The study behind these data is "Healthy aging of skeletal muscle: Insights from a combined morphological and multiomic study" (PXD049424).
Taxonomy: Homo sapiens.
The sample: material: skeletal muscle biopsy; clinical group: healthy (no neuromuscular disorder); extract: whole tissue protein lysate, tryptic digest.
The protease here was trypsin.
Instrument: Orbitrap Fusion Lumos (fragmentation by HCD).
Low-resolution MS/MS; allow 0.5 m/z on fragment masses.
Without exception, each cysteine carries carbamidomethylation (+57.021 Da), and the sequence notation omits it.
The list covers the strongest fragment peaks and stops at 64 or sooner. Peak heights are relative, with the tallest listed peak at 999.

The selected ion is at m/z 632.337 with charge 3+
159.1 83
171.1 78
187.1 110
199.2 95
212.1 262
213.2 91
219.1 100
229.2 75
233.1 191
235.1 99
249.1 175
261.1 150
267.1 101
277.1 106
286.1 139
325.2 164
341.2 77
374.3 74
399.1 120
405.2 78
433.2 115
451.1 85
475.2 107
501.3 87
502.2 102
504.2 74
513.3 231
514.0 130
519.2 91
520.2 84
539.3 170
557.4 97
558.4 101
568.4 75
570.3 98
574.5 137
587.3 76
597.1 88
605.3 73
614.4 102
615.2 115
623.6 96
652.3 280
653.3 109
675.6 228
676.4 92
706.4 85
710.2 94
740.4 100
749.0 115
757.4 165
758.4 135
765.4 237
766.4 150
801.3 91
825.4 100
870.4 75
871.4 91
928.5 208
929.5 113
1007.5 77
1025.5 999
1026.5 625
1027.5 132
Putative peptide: LGLDFPNLPYLID[-18.0106]GTHK (45%) / LGLDFPNLPYLIDGT[-18.0106]HK (30%)
The doubt is over which residue is modified.
Precursor neutral mass: 1893.989 Da
Identified fragments for the leading candidate:
ion	m/z
b2	171.1
b4	399.1
b9-H2O^2	475.2
y9-H2O^2	504.2
y9^2	513.3
y5	539.3
y6	652.3
y6 isotope	653.3
y12^2	675.6
y13^2	749.0
b7	757.4
y7	765.4
y7 isotope	766.4
b8	870.4
y8	928.5
y8 isotope	929.5
y9-H2O	1007.5
y9	1025.5
y9 isotope	1026.5